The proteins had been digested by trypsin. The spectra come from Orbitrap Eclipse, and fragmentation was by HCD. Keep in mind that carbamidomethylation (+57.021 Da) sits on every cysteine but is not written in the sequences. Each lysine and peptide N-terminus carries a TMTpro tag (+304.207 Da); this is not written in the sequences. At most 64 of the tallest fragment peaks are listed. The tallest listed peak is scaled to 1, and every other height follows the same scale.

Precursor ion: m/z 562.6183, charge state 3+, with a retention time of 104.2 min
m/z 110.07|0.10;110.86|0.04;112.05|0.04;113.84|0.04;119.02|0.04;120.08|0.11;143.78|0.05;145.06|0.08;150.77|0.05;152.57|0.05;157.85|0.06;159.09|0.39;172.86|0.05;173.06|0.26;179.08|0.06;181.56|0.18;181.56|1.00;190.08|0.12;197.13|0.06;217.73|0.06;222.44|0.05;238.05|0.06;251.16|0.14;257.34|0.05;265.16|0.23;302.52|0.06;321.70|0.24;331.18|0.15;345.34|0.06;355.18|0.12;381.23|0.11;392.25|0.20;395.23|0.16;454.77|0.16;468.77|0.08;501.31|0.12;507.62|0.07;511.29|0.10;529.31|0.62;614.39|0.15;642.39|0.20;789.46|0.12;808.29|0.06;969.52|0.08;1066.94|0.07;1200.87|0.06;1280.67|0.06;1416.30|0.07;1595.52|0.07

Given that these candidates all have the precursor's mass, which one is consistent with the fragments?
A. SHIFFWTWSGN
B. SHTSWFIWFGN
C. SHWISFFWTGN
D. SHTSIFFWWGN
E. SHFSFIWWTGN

Selected: A, SHIFFWTWSGN.

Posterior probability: 0.99
Assignments: 110.07 [Imm-H], 120.08 [Imm-F], 145.06 [internal-SG], 159.09 [Imm-W], 173.06 [y2-17], 190.08 [y2], 265.16 [b2^2], 321.70 [b3^2], 392.25 [b1], 395.23 [b4^2], 468.77 [b5^2], 501.31 [a2], 511.29 [b2-18], 529.31 [b2], 614.39 [a3], 642.39 [b3], 789.46 [b4]